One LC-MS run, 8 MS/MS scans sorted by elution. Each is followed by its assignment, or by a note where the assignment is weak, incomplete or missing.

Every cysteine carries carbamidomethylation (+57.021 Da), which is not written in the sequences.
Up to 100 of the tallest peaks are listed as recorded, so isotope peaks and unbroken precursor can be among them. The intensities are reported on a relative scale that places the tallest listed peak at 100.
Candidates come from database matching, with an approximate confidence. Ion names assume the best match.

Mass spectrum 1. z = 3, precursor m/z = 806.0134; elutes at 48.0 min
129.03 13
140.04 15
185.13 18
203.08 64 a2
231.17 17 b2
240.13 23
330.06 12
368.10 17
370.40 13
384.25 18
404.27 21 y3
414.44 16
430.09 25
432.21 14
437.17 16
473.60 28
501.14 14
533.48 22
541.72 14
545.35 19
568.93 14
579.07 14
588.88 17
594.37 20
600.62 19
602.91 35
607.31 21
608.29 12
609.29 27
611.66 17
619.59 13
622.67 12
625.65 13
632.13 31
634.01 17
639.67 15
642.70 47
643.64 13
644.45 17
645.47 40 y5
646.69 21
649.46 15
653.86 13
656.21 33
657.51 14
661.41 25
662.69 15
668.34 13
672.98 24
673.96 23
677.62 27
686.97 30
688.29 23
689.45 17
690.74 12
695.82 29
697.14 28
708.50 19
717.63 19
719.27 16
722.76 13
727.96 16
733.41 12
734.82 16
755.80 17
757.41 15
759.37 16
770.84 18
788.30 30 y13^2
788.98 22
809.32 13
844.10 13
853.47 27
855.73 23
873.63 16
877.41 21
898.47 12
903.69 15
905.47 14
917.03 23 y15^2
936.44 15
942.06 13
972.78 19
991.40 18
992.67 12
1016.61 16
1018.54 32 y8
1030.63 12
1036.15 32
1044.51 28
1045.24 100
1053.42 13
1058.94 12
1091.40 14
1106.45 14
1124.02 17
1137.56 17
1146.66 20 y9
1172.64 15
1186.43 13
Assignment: TEGS(+79.97)EQEGENEKDEEIKQEK (0.70); or T(+79.97)EGSEQEGENEKDEEIKQEK (0.30)
Observed mass: 2415.018 Da

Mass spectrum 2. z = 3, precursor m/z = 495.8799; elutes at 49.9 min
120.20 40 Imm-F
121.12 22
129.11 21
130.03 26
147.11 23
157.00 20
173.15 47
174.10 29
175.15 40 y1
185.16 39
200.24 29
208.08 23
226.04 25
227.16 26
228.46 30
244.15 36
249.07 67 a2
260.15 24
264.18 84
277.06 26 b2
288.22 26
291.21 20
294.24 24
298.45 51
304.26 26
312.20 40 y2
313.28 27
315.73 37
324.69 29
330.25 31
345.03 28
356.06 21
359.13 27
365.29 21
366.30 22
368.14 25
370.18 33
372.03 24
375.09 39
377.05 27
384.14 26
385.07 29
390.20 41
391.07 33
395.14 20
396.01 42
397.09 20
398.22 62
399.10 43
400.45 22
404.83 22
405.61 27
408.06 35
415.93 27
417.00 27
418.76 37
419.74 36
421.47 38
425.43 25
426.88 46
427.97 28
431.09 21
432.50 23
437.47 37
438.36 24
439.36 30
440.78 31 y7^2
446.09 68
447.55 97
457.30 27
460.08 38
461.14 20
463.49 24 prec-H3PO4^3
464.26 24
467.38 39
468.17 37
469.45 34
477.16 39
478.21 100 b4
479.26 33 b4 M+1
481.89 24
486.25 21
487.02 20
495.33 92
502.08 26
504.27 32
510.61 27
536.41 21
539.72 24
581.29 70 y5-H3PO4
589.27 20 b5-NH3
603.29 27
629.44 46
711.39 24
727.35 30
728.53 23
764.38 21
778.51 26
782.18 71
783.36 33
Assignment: FENSQSNLS(+79.97)SHR (0.65); or FENSQSNLSS(+79.97)HR (0.15); or FENSQS(+79.97)NLSSHR (0.15)
Observed mass: 1484.618 Da

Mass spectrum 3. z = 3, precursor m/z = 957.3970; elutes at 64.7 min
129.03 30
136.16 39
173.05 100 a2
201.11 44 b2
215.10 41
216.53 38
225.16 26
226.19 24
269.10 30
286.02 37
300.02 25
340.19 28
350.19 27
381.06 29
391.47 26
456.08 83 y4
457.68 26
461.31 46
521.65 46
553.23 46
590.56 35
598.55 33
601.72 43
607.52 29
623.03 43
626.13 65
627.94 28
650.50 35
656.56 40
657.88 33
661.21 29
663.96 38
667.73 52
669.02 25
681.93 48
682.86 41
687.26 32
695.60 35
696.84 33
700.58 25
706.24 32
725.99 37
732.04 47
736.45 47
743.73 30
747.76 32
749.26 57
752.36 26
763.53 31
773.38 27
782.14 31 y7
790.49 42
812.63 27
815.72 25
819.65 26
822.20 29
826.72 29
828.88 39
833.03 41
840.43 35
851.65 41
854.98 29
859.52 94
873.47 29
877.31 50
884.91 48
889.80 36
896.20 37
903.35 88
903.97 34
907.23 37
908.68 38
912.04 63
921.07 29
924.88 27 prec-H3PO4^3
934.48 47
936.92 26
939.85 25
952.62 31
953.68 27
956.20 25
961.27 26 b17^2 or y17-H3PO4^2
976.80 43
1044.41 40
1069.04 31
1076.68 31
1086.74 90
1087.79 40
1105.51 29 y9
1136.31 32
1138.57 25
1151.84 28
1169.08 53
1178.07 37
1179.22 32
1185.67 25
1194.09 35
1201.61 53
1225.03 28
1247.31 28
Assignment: SLSSQSFDNETS(+79.97)PAHPRS(+79.97)PNDHGSR (0.25); or SLS(+79.97)SQSFDNETSPAHPRS(+79.97)PNDHGSR (0.20); or SLSS(+79.97)QSFDNETSPAHPRS(+79.97)PNDHGSR (0.15); or S(+79.97)LSSQSFDNETSPAHPRS(+79.97)PNDHGSR (0.10)
Observed mass: 2869.169 Da

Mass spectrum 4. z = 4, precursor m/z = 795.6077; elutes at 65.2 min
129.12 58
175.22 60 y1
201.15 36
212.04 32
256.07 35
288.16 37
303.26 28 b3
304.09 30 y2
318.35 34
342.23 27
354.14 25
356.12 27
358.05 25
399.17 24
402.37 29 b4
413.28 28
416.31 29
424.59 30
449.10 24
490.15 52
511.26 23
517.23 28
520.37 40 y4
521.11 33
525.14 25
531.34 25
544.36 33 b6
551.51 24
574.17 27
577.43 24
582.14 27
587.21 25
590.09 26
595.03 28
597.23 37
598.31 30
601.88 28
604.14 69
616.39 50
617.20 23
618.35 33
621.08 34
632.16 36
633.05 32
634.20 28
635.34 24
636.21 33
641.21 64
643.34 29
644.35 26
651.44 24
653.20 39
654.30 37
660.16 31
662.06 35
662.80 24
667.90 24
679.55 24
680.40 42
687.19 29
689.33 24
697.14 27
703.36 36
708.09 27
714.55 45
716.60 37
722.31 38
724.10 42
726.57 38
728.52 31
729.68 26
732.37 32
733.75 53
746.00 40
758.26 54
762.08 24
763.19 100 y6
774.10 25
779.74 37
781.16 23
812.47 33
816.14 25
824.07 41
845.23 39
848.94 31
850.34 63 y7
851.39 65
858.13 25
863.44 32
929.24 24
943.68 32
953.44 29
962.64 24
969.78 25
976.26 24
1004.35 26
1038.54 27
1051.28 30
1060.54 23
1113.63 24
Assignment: KSSVAALS(+79.97)PFTNNHHASSGQNNSENSEER (0.70); or KSSVAALSPFTNNHHAS(+79.97)SGQNNSENSEER (0.10); or KSSVAALSPFTNNHHASS(+79.97)GQNNSENSEER (0.05)
Observed mass: 3178.402 Da

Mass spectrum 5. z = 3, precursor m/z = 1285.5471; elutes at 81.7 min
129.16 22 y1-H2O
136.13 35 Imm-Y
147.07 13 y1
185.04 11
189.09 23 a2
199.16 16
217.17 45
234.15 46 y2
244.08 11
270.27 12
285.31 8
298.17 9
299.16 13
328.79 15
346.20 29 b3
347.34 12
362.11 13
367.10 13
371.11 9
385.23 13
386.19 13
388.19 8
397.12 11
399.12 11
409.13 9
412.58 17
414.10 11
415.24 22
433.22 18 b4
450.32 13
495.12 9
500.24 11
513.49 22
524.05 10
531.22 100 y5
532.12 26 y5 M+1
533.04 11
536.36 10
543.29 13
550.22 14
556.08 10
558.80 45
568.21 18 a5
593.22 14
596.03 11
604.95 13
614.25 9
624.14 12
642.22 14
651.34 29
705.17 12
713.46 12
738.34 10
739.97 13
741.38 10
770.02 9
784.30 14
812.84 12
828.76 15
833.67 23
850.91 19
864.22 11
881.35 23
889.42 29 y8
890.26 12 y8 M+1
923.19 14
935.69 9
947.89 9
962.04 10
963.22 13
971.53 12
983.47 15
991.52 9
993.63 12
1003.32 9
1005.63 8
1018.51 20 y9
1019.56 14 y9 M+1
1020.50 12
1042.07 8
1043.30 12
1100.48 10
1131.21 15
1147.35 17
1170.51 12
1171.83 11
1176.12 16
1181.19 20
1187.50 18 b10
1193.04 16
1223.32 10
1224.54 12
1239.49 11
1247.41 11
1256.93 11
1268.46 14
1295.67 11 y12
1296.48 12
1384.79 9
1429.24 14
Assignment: SEESYYAQNDVGQKGEEEQDGESGGYEDNEPSISK (0.90)
Precursor error: +9.3 ppm | Bonds covered: 9 of 34 | Observed mass: 3853.619 Da

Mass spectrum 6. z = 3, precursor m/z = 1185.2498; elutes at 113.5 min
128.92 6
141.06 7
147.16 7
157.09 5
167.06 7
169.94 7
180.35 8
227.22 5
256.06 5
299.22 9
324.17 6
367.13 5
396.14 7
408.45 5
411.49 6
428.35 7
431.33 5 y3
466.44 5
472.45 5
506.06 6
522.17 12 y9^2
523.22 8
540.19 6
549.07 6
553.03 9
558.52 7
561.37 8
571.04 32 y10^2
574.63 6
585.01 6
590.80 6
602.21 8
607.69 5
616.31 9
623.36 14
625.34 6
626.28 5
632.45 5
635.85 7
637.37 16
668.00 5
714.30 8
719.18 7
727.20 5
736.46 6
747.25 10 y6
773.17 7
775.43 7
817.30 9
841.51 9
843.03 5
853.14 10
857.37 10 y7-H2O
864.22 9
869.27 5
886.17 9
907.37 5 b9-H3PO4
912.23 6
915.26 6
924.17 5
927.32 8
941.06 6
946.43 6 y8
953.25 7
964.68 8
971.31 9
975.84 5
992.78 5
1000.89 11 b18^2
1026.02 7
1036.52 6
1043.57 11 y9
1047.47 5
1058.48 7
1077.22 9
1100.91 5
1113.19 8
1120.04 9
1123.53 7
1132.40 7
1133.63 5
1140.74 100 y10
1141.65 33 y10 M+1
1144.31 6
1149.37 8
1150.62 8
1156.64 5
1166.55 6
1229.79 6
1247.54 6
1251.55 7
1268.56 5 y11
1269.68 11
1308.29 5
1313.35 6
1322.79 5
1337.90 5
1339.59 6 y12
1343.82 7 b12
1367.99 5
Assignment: NS(+79.97)QISPPNSQIPINSQTLSQAQPPAQSQTQQR (0.50); or NSQIS(+79.97)PPNSQIPINSQTLSQAQPPAQSQTQQR (0.35)
Observed mass: 3552.728 Da

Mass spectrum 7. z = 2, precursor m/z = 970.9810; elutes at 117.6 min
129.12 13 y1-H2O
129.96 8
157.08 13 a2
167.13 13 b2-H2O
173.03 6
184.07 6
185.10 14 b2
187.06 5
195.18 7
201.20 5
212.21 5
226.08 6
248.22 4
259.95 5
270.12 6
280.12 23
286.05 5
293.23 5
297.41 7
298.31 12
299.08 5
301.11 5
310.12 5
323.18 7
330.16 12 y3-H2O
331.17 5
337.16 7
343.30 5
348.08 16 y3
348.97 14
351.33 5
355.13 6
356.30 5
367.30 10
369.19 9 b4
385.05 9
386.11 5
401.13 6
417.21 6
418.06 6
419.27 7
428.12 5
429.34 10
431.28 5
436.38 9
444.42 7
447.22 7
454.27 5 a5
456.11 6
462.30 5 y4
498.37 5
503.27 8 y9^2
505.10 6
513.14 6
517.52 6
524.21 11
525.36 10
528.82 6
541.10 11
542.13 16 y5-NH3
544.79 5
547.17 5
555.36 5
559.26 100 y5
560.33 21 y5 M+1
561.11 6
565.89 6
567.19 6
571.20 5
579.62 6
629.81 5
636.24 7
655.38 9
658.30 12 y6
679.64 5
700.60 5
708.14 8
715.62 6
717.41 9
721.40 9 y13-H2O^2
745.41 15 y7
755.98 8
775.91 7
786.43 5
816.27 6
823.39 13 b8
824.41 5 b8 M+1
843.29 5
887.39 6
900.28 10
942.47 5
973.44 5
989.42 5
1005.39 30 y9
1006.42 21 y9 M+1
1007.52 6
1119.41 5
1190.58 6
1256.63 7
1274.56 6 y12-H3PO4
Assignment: AIPSLSSS(+79.97)IPYSVPNSNK (0.40); or AIPSLSS(+79.97)SIPYSVPNSNK (0.35); or AIPSLS(+79.97)SSIPYSVPNSNK (0.20)
Observed mass: 1939.947 Da

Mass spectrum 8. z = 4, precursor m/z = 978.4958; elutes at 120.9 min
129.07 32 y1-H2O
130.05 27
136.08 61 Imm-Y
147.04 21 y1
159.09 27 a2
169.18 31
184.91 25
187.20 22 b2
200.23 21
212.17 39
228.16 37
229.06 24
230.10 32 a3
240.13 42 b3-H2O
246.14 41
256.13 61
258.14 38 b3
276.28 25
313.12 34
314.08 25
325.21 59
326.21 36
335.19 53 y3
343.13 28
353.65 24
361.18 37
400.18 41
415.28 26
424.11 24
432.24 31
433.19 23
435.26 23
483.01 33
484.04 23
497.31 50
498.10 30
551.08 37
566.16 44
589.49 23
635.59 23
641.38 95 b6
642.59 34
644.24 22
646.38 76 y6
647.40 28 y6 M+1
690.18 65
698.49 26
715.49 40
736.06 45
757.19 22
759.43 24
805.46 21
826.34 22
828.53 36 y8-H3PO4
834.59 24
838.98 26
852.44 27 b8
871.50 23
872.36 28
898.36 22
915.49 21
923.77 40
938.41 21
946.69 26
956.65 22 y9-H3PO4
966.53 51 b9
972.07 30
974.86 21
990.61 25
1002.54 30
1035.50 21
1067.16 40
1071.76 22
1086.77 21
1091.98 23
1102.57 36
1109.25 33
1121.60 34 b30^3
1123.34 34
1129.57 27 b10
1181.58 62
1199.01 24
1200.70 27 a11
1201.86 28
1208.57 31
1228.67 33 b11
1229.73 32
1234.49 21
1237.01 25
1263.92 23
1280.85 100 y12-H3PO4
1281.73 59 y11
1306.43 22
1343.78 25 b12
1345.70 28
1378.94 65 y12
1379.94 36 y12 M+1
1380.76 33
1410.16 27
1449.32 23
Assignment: VSAINRPNNYVDSETQTIDNMAVPNLKLS(+79.97)PTITSK (0.90)
Precursor error: +9.1 ppm | Bonds covered: 14 of 34 | Observed mass: 3909.954 Da

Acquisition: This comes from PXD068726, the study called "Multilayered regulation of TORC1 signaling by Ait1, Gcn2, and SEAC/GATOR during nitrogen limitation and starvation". The sample is from Saccharomyces cerevisiae. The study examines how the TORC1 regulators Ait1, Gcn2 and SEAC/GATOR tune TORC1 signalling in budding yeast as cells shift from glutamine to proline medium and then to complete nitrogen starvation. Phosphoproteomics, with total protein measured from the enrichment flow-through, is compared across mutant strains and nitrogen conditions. The protease used was trypsin. The instrument used was Orbitrap Fusion Lumos. The fragment scans are low resolution (about ±0.5 m/z).